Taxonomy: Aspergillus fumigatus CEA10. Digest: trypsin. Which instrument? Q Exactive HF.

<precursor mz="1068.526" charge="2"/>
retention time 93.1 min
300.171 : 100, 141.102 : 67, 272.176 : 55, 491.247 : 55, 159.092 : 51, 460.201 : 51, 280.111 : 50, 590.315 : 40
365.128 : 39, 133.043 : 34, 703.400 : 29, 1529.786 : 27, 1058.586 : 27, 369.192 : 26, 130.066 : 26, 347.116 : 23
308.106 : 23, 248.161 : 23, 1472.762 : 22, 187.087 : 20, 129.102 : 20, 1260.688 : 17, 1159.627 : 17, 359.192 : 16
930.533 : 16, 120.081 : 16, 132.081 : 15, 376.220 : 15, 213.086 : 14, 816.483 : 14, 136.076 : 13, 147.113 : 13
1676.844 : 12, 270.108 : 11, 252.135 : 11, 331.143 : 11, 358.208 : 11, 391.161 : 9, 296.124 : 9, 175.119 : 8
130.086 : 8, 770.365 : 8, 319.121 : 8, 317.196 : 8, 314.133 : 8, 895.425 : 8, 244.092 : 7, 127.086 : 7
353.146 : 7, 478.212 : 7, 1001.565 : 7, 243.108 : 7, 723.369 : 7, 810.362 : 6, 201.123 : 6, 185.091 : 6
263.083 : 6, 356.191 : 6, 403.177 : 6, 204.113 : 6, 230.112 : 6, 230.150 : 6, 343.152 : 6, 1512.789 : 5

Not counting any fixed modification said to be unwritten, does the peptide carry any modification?
Yes, modified as follows: carbamidomethylation on C3.

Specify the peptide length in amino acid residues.
It contains 19 residues.

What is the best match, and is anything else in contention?
IWC(cam)FGPDTTGANLLVDQTK
Probability correct: 99%

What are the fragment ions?
- 300.171: b2
- 272.176: a2
- 491.247: y4
- 159.092: W immonium
- 460.201: b3
- 280.111: C(cam)F-CO internal
- 590.315: y5
- 365.128: C(cam)FG internal
- 133.043: C(cam) immonium
- 703.400: y6
- 1529.786: y15
- 1058.586: y10
- 347.116: WC(cam) internal
- 308.106: C(cam)F internal
- 248.161: y2
- 1472.762: y14
- 129.102: y1-H2O
- 1260.688: y12
- 1159.627: y11
- 359.192: y3-NH3
- 930.533: y8
- 120.081: F immonium
- 376.220: y3
- 213.086: PD internal
- 816.483: y7
- 147.113: y1
- 1676.844: y16
- 270.108: GPD internal
- 358.208: y3-H2O
- 296.124: PDT-H2O internal
- 130.086: y1-NH3
- 319.121: WC(cam)-CO internal
- 314.133: PDT internal
- 244.092: DQ internal
- 1001.565: y9
- 243.108: GAN internal
- 185.091: PD-CO internal
- 356.191: GANL internal
- 230.112: QT internal
- 230.150: y2-H2O

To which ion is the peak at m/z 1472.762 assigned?
m/z 1472.762 is identified as y14, representing the last 14 residues (PDTTGANLLVDQTK), charge 1+.

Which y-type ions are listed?
y1, y2, y3, y4, y5, y6, y7, y8, y9, y10, y11, y12, y14, y15 and y16.

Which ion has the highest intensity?
The m/z 300.171 peak is b2, meaning the first 2 residues (IW), charge 1+.

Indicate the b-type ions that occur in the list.
b2 and b3.